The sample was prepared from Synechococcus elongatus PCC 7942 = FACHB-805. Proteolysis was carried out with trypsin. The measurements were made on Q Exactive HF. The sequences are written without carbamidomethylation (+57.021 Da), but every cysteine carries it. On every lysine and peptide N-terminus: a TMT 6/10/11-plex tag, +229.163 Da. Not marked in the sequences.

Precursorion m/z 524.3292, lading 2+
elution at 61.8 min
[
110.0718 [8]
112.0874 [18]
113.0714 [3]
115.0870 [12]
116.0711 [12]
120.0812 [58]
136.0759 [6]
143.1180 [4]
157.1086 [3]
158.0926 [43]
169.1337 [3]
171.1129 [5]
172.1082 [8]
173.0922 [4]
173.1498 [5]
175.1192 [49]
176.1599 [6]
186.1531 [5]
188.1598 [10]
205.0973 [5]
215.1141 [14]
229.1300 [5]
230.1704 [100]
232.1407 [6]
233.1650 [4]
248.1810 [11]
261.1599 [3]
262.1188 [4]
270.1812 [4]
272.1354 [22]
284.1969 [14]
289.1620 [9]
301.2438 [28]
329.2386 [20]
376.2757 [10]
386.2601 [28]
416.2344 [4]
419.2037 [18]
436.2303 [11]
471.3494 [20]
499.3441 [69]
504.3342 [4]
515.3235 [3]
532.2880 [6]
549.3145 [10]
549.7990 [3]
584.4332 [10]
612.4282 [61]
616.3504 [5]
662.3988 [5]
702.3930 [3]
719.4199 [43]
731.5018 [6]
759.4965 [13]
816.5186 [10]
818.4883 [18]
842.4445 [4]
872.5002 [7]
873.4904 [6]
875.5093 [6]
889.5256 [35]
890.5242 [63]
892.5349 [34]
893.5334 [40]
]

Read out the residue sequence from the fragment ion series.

The precursor, m/z 524.3292 with charge state 2+, has neutral mass 1046.644 Da.

Reading the y ions from the C-terminus, with water plus a proton (19.018) as the start:
y1 175.1192: +156.1014 = R
y2 232.1407: +57.0215 = G
y3 289.1620: +57.0213 = G
y4 436.2303: +147.0683 = F
y5 549.3145: +113.0842 = L/I
y6 662.3988: +113.0843 = L/I
y7 719.4199: +57.0211 = G
Delta (MH+ - last y): 328.23 = V with the terminal +229.16

Reading from the N-terminal end, the b series starts at a proton (1.007):
b1 329.2386: +328.2313 = V with the terminal +229.16
b2 386.2601: +57.0215 = G
b3 499.3441: +113.0840 = L/I
b4 612.4282: +113.0841 = L/I
b5 759.4965: +147.0683 = F
b6 816.5186: +57.0221 = G
(MH+ - H2O) less the final b ion: 213.12 = possibly G + R, or N + V

Spectrum assigned to VGLLFGGR (calc. 1046.644 Da). The ladders do not distinguish L from I.

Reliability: 99%
Assignments:
| m/z | ion |
|---|---|
| 175.12 | y1 |
| 232.14 | y2 |
| 289.16 | y3 |
| 436.23 | y4 |
| 549.31 | y5 |
| 662.40 | y6 |
| 719.42 | y7 |
| 329.24 | b1 |
| 386.26 | b2 |
| 499.34 | b3 |
| 612.43 | b4 |
| 759.50 | b5 |
| 816.52 | b6 |
| 157.11 | y1-18 |
| 158.09 | y1-17 |
| 215.11 | y2-17 |
| 272.14 | y3-17 |
| 419.20 | y4-17 |
| 532.29 | y5-17 |
| 702.39 | y7-17 |
| 301.24 | a1 |
| 471.35 | a3 |
| 584.43 | a4 |
| 731.50 | a5 |
| 515.32 | p-18(2+) |
| 143.12 | int(GL-28) |
| 171.11 | int(GL) |
| 205.10 | int(FG) |
| 233.17 | int(LF-28) |
| 261.16 | int(LF) |
| 262.12 | int(FGG) |
| 284.20 | int(GLL) |
| 112.09 | Imm-R-17 |
| 120.08 | Imm-F |
| 230.17 | intact tag |